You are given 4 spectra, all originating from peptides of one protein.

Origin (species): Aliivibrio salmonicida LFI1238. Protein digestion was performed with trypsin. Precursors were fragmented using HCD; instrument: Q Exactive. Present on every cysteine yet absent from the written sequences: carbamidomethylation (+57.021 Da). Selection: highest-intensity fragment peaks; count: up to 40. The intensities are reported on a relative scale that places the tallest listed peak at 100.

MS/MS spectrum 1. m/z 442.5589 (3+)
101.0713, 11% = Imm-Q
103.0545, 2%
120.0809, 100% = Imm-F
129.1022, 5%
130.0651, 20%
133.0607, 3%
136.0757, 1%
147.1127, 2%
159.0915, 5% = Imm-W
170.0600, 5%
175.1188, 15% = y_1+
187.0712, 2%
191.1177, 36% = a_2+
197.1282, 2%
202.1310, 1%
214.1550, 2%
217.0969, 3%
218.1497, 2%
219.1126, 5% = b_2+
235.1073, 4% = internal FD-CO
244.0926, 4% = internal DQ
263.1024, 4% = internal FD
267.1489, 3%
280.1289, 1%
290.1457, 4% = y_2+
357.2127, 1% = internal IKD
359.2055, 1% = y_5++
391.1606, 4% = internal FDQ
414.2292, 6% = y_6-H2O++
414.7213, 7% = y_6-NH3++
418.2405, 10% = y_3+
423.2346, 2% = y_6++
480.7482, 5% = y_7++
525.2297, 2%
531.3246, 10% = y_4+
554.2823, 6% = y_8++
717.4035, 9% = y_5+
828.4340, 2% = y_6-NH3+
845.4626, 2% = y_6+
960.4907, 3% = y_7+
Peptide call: AFFDQWIKDR [99%]

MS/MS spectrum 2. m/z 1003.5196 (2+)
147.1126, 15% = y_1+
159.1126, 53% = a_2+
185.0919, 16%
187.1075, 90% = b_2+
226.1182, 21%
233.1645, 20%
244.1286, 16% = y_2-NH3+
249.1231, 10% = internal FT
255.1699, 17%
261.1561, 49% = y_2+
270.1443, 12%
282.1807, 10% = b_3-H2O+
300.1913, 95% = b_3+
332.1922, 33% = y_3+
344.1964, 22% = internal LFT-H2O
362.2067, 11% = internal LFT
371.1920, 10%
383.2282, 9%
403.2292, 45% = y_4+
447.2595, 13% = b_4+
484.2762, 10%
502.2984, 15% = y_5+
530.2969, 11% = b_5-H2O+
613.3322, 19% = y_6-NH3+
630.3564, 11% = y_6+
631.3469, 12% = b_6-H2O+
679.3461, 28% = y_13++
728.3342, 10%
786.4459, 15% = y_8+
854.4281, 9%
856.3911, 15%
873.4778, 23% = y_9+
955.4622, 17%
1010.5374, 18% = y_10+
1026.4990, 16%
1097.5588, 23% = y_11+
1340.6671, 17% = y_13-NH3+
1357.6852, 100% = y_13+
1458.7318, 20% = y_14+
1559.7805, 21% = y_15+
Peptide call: SVLFTTPYSHSGVQVAANK [99%]

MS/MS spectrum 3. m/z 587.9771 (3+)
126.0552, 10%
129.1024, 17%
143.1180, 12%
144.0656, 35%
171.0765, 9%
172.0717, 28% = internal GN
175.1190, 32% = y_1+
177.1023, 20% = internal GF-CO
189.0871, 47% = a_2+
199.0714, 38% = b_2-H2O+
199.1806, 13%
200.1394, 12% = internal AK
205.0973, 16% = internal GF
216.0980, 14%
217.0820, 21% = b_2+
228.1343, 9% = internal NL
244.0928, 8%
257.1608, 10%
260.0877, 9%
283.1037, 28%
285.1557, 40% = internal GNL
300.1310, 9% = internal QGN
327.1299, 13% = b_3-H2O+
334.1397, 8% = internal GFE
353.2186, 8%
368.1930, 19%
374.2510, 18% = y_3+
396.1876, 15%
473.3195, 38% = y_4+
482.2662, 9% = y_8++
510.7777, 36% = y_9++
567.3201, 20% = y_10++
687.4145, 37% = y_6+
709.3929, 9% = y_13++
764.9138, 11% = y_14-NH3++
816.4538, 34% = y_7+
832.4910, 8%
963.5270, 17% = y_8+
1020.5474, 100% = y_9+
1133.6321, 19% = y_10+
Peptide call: DTQGNLIGFEVDVAKR [99%]

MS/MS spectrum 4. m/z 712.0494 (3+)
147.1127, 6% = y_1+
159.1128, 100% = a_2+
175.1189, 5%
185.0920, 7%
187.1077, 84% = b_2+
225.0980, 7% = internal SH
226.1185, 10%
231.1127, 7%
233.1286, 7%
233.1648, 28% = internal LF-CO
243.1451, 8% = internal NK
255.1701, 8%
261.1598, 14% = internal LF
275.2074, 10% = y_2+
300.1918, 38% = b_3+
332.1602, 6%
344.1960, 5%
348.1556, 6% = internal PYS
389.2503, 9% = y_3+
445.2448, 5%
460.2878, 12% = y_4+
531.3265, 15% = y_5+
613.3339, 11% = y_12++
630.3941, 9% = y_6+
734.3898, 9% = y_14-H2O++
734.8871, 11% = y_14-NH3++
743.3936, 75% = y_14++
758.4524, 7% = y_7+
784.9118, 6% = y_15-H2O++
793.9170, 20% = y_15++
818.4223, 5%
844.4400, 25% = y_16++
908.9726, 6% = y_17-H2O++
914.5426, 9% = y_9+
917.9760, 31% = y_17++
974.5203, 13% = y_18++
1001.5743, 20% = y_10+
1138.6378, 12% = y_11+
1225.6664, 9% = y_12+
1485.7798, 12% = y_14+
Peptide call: SVLFTTPYSHSGVQVAANKK [99%]

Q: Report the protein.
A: Bacterial extracellular solute-binding protein (VSAL_II0445, B6ER69).

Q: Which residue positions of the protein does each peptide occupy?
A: DTQGNLIGFEVDVAKR (51-66), SVLFTTPYSHSGVQVAANK (110-128), SVLFTTPYSHSGVQVAANKK (110-129), AFFDQWIKDR (232-241).

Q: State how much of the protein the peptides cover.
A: Together they cover 46 out of 266 residues (17%).